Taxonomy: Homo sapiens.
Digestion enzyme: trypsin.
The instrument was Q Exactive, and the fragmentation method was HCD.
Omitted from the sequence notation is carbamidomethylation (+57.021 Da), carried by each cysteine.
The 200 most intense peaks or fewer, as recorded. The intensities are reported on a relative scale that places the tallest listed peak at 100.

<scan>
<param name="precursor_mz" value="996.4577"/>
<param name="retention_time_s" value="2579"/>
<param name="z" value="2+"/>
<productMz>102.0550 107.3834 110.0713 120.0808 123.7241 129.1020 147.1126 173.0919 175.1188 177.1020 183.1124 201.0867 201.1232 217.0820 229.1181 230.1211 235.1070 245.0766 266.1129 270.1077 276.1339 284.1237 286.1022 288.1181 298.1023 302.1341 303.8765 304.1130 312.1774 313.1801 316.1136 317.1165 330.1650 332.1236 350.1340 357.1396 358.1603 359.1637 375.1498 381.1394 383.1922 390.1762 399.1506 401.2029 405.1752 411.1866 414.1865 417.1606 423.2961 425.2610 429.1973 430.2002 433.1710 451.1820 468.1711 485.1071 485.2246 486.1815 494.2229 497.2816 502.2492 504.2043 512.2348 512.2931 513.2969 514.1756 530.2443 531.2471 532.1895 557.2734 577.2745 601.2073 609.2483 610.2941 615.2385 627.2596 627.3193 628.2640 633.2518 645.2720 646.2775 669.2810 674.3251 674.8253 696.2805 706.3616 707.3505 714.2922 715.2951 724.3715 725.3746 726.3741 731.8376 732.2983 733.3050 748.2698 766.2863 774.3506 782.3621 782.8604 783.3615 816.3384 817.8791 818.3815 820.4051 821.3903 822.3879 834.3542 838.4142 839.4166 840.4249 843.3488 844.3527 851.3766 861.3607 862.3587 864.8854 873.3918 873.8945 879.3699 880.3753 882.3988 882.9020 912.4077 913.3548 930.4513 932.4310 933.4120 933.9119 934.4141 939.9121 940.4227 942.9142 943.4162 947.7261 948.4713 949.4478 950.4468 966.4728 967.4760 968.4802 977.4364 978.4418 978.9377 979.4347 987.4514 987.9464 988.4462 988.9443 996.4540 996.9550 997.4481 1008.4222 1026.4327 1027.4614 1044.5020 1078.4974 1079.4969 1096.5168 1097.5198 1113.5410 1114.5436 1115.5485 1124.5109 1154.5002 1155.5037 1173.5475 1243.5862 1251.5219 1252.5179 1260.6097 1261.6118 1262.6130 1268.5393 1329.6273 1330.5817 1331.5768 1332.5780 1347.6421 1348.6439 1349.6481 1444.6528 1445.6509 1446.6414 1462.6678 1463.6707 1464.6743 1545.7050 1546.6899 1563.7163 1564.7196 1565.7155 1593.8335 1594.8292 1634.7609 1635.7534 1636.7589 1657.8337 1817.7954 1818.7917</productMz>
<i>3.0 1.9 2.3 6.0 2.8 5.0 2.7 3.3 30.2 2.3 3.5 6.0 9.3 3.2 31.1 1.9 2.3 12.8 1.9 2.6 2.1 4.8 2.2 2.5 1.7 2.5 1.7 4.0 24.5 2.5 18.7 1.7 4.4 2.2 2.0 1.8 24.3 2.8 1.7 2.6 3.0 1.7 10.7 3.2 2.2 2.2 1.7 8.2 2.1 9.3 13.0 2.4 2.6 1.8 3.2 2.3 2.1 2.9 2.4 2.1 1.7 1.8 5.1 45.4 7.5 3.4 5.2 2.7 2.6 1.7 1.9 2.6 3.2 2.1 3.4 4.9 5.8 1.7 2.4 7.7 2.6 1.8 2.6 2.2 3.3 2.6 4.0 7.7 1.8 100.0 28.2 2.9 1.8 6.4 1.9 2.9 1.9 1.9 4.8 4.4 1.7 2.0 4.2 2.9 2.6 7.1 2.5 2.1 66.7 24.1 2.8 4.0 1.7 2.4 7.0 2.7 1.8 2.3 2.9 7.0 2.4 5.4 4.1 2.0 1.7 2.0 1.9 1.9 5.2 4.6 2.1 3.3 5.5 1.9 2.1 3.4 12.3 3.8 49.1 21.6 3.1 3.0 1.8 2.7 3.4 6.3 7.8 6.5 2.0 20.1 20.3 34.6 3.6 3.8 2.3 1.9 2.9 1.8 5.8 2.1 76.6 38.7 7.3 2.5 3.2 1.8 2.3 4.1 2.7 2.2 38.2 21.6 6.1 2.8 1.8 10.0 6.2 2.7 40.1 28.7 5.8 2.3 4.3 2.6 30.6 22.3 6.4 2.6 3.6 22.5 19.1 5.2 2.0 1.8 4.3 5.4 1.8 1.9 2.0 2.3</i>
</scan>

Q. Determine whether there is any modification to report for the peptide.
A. None to report.

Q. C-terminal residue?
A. Arginine [R].

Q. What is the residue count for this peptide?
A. Its length is 17 residues.

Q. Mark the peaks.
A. y1 at 175.1188, y2 at 312.1774, y3 at 425.2610, y4 at 512.2931, y5 at 627.3193, y6 at 724.3715, y7 at 838.4142, y8 at 966.4728, y9 at 1113.5410, y9^2 at 557.2734, y10 at 1260.6097, y11 at 1347.6421, y11^2 at 674.3251, y12 at 1462.6678, y12^2 at 731.8376, y13 at 1563.7163, y13^2 at 782.3621, y14 at 1634.7609, y14^2 at 817.8791, y15^2 at 882.3988, y16^2 at 939.9121, b2 at 229.1181, b3 at 358.1603, b4 at 429.1973, b5 at 530.2443, b6 at 645.2720, b7 at 732.2983, b8 at 879.3699, b9 at 1026.4327, b10 at 1154.5002, b11 at 1268.5393, b16 at 1817.7954, y5-NH3 at 610.2941, y6-H2O at 706.3616, y6-NH3 at 707.3505, y7-H2O at 820.4051, y7-NH3 at 821.3903, y8-H2O at 948.4713, y8-NH3 at 949.4478, y9-NH3 at 1096.5168, y10-NH3 at 1243.5862, y11-H2O at 1329.6273, y12-H2O at 1444.6528, y12-NH3 at 1445.6509, y13-H2O at 1545.7050, y13-NH3 at 1546.6899, y15-H2O^2 at 873.3918, y15-NH3^2 at 873.8945, b4-H2O at 411.1866, b5-H2O at 512.2348, b6-H2O at 627.2596, b7-H2O at 714.2922, b8-H2O at 861.3607, b9-H2O at 1008.4222, b11-NH3 at 1251.5219, a2 at 201.1232, a3 at 330.1650, a4 at 401.2029, a5 at 502.2492, a8 at 851.3766, p-H2O^2 at 987.4514, p^2 at 996.4540, int. AT at 173.0919, int. EA at 201.0867, int. TD at 217.0820, int. SF at 235.1070, int. DE at 245.0766, int. ATD-H2O at 270.1077, int. FQ at 276.1339, int. EAT-H2O at 284.1237, int. TDS-H2O at 286.1022, int. ATD at 288.1181, int. DEA-H2O at 298.1023, int. EAT at 302.1341, int. TDS at 304.1130, int. DEA at 316.1136, int. DSF-H2O at 332.1236, int. DSF at 350.1340, int. ATDS at 375.1498, int. FQN at 390.1762, int. DEAT at 417.1606, int. TDSF at 451.1820, imm. E at 102.0550, imm. H at 110.0713, imm. F at 120.0808, b2 isotope at 230.1211, y2 isotope at 313.1801, int. DEA isotope at 317.1165, b3 isotope at 359.1637, b4 isotope at 430.2002, y4 isotope at 513.2969, b5 isotope at 531.2471, b6-H2O isotope at 628.2640, b6 isotope at 646.2775, y11^2 isotope at 674.8253, b7-H2O isotope at 715.2951, y6 isotope at 725.3746, y6 2nd isotope at 726.3741, b7 isotope at 733.3050, y13^2 isotope at 782.8604, y13^2 2nd isotope at 783.3615, y14^2 isotope at 818.3815, y7-NH3 isotope at 822.3879, y7 isotope at 839.4166, y7 2nd isotope at 840.4249, b8-H2O isotope at 862.3587, b8 isotope at 880.3753, y15^2 isotope at 882.9020, y8-NH3 isotope at 950.4468, y8 isotope at 967.4760, y8 2nd isotope at 968.4802, p-H2O^2 isotope at 987.9464, p-H2O^2 2nd isotope at 988.4462, p-H2O^2 3rd isotope at 988.9443, p^2 isotope at 996.9550, p^2 2nd isotope at 997.4481, y9-NH3 isotope at 1097.5198, y9 isotope at 1114.5436, y9 2nd isotope at 1115.5485, b10 isotope at 1155.5037, b11-NH3 isotope at 1252.5179, y10 isotope at 1261.6118, y10 2nd isotope at 1262.6130, y11 isotope at 1348.6439, y11 2nd isotope at 1349.6481, y12 isotope at 1463.6707, y12 2nd isotope at 1464.6743, y13 isotope at 1564.7196, y13 2nd isotope at 1565.7155, y14 isotope at 1635.7534, y14 2nd isotope at 1636.7589, b16 isotope at 1818.7917

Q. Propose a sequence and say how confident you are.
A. LDEATDSFFQNPDSLHR
Certainty: 99%

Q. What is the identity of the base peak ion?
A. At m/z 724.3715 the ion is y6, which denotes the last 6 residues (PDSLHR), charge 1+.

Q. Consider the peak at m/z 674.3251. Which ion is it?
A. The peak at m/z 674.3251 comes from y11^2, that is, the last 11 residues (SFFQNPDSLHR), charge 2+.

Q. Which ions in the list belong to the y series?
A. y1, y2, y3, y4, y5, y6, y7, y8, y9, y10, y11, y12, y13, y14, y15 and y16.